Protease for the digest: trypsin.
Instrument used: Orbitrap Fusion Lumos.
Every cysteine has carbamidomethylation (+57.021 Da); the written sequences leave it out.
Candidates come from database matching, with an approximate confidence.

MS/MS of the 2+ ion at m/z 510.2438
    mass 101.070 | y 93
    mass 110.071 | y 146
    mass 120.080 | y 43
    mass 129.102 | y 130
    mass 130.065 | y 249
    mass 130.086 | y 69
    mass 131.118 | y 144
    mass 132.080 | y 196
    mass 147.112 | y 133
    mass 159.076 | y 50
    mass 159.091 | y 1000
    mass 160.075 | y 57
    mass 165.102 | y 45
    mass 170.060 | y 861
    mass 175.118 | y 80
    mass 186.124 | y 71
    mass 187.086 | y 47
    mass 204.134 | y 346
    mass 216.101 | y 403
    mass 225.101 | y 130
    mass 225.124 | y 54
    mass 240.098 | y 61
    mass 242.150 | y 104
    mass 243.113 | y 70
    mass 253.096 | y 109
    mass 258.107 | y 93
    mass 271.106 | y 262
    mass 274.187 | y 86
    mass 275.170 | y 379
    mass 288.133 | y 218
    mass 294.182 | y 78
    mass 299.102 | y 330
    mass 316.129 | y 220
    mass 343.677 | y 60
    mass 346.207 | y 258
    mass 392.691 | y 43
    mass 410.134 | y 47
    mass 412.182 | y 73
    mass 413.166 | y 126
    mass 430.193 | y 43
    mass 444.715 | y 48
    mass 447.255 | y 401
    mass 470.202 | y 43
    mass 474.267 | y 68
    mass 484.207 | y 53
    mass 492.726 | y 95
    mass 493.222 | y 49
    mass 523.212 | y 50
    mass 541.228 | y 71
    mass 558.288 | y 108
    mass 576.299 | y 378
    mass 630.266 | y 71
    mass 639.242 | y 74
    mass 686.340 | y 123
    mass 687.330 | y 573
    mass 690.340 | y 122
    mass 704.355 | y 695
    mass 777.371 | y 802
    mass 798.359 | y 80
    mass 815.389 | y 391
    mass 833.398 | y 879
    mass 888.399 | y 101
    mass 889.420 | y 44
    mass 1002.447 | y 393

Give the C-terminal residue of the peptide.
It is lysine (K).

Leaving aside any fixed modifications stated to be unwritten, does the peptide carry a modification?
Modifications to report: none.

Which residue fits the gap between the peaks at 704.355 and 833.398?
A difference of 129.043 is observed; it matches glutamate (E), residue mass 129.043.

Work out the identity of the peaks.
y1 +K (147.112), y2 +G (204.134), y3 +A (275.170), y4 +A (346.207), y5 +T (447.255), y6 +E (576.299), y7 +Q (704.355), y8 +E (833.398), b2 +WE (316.129), y1-H2O (129.102), y1-NH3 (130.086), y2-H2O (186.124), y6-H2O (558.288), y7-H2O (686.340), y7-NH3 (687.330), y7-H2O++ (343.677), y8-H2O (815.389), a2 (288.133), int. EQ-H2O (240.098), int. EQ (258.107), int. QETA (430.193), imm Q (101.070), imm W (159.091)

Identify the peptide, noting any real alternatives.
WEQETAAGK
Est. probability: 99%

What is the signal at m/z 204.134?
m/z 204.134, ion y2, the last 2 residues (GK), charge 1+.

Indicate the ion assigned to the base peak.
The identity of the m/z 159.091 peak is imm W: the immonium ion of tryptophan.